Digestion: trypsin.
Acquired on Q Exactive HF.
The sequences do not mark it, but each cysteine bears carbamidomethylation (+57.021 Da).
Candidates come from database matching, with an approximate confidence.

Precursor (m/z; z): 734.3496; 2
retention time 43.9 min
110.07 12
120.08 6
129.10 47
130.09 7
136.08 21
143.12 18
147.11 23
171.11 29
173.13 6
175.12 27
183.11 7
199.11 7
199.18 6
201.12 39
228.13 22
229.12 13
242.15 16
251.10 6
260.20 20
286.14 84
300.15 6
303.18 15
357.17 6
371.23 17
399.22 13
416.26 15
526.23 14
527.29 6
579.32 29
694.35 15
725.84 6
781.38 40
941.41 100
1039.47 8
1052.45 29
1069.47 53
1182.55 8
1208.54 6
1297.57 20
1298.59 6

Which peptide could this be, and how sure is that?
VADLQCSDYIQR
ID confidence: almost certain

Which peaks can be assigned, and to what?
175.12 [y1], 303.18 [y2], 416.26 [y3], 579.32 [y4], 694.35 [y5], 781.38 [y6], 941.41 [y7], 1069.47 [y8], 1182.55 [y9], 1297.57 [y10], 171.11 [b2], 286.14 [b3], 399.22 [b4], 527.29 [b5], 526.23 [y8-H2O(2+)], 143.12 [a2], 371.23 [a4], 725.84 [prec-NH3(2+)], 201.12 [int. DL-CO], 229.12 [int. DL], 242.15 [int. LQ], 300.15 [int. ADL], 357.17 [int. DLQ], 136.08 [imm. Y]